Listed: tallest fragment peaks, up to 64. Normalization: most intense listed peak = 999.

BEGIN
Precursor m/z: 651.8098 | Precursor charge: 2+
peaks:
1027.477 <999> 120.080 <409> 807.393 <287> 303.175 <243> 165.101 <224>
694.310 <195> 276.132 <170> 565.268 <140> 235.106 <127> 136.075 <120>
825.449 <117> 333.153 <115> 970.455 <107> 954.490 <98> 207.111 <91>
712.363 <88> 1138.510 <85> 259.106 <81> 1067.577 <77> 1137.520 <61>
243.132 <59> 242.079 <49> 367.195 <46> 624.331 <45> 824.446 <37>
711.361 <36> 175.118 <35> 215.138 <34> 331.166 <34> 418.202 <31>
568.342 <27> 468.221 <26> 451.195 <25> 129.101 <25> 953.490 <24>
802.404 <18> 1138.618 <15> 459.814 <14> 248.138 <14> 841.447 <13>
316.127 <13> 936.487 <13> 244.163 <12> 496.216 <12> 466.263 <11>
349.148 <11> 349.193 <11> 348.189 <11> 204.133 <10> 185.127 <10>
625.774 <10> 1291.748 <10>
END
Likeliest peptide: FQGYLEFDGAR
Reliability: high, 99%
Other contenders: none
Monoisotopic mass: 1301.6041 Da
Mass error: +0.8 ppm
Intensity explained: 71%
Cleavages seen: 8 of 10
Precursor neutral mass: 1301.605 Da
Residues the ladder does not order: F1-Q2, G9-A10
Matched peaks:
1027.48	y9
120.08	imm(F)
807.39	y7
303.18	y3
694.31	y6
276.13	b2
565.27	y5
136.08	imm(Y)
333.15	b3
970.46	y8
1138.51	y10-NH3
259.11	b2-NH3
1137.52	y10-H2O
243.13	int(LE)
175.12	y1
215.14	int(LE-CO)
418.20	y4
468.22	a4
248.14	a2
316.13	b3-NH3
496.22	b4
349.15	int(QGY)

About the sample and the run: Organism(s): Arabidopsis thaliana. Conditions of this sample: strain: Col-0; extract: anti-YFP co-immunoprecipitate. Digested with trypsin. These spectra were measured on Q Exactive. Multiply charged fragments may be listed at their singly charged m/z, since the data were charge-deconvoluted.